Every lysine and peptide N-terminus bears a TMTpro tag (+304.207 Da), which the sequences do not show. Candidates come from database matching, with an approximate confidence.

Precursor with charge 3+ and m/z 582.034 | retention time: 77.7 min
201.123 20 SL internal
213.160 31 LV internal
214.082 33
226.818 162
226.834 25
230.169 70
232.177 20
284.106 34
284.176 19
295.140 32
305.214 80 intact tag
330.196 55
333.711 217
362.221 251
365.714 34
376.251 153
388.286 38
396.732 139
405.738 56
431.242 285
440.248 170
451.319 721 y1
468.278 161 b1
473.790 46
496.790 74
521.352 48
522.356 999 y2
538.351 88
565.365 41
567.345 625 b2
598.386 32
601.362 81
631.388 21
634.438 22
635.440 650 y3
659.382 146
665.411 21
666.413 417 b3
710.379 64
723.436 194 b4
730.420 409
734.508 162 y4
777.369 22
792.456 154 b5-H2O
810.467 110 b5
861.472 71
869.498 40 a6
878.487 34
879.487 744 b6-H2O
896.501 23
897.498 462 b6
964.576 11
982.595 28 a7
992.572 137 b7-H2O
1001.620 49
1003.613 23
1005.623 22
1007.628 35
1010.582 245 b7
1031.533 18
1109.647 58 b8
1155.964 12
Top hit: YVVGSSLVLAK (confidence 99%)
Mods: only the fixed ones
Molecular formula: C69[13C]14H140N14[15N]4O21
Matched intensity: 65%
Bond coverage: 10 of 10
Source protein: Arginine N-succinyltransferase (astA, Q6MRF7)
Protein positions: 68-78
Measured neutral mass: 1743.080 Da

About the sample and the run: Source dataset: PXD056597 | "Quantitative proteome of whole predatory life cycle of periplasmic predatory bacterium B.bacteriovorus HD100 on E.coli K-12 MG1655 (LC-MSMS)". This sample is of Bdellovibrio bacteriovorus HD100 origin. Protease used: trypsin. Recorded on Orbitrap Fusion Lumos.